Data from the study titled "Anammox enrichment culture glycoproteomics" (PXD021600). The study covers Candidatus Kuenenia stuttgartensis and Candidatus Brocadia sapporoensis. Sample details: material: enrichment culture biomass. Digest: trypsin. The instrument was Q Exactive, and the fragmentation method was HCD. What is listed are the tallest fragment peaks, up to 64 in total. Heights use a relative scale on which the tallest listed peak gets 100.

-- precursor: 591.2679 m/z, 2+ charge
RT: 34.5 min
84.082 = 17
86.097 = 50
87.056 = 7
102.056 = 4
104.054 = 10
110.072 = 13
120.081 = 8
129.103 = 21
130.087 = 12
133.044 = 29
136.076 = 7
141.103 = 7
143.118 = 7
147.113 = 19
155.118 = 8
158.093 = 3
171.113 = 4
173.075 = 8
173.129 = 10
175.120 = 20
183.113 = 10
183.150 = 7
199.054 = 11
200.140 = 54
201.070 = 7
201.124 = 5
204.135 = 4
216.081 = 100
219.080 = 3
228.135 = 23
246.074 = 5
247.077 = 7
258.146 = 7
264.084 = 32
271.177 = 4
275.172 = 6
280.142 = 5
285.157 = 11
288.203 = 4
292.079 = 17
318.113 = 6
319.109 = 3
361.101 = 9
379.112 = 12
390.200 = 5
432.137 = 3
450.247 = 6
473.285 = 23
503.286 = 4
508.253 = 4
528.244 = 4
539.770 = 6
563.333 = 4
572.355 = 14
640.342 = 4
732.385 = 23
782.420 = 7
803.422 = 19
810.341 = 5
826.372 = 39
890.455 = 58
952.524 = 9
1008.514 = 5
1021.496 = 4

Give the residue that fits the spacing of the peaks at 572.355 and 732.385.
Taking the difference yields 160.030, in agreement with cysteine (C) with carbamidomethylation, residue mass 160.031.

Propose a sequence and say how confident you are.
#1 C(cam)MSAC(cam)VGQIR	99%

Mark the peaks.
86.097 (imm L/I), 104.054 (imm M), 133.044 (a1), 158.093 (y1-NH3), 175.120 (y1), 264.084 (a2), 271.177 (y2-NH3), 288.203 (y2), 292.079 (b2), 319.109 (SAC(cam) internal), 361.101 (b3-H2O), 379.112 (b3), 432.137 (b4-H2O), 473.285 (y4), 572.355 (y5), 732.385 (y6), 803.422 (y7), 890.455 (y8), 1021.496 (y9)
Another precursor seems to contribute: NIGIAAHIDAGK, charge 2, m/z 590.33; its peaks: 147.113 (y1), 204.135 (y2), 228.135 (b2), 275.172 (y3), 285.157 (b3), 390.200 (y4), 503.286 (y5), 640.342 (y6), 782.420 (y8), 952.524 (y10)